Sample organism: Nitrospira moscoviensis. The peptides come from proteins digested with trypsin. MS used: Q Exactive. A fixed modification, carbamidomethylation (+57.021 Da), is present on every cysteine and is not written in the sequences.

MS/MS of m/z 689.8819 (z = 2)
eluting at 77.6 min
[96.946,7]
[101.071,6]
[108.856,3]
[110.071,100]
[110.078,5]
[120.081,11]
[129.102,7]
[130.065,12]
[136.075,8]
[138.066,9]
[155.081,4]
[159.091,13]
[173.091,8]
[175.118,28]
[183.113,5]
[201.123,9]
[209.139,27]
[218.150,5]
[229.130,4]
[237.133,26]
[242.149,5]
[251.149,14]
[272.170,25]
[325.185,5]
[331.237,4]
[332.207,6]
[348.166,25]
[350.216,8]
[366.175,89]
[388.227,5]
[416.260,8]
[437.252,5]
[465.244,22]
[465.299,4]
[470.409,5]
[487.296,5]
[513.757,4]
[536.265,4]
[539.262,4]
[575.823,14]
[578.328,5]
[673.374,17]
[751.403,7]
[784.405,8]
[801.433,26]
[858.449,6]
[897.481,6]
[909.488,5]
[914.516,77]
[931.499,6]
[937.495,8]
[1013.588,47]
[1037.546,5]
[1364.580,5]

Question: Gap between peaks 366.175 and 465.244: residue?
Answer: The distance between the peaks is 99.069, which fits the residue mass of valine (V), 99.068.

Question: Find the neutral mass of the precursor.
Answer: 1377.749 Da. Working: subtract the proton mass 1.00728 from the m/z, then multiply by 2.

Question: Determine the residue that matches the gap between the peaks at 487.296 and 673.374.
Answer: Measured gap 186.078 versus residue mass 186.079: a match to tryptophan (W).

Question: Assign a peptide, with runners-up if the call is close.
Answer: DLHVLQWAGLAR [secure]

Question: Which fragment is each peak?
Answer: 101.07 (Imm-Q), 110.07 (Imm-H), 159.09 (Imm-W), 175.12 (y1), 201.12 (a2), 209.14 (int. HV-CO), 229.13 (y2-NH3), 237.13 (int. HV), 242.15 (int. LQ), 251.15 (int. LH), 348.17 (b3-H2O), 350.22 (int. LHV), 366.18 (b3), 416.26 (y4), 437.25 (a4), 465.24 (b4), 487.30 (y5), 575.82 (y10++), 578.33 (b5), 673.37 (y6), 784.41 (y7-NH3), 801.43 (y7), 914.52 (y8), 1013.59 (y9)

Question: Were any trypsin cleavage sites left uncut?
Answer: Zero missed sites.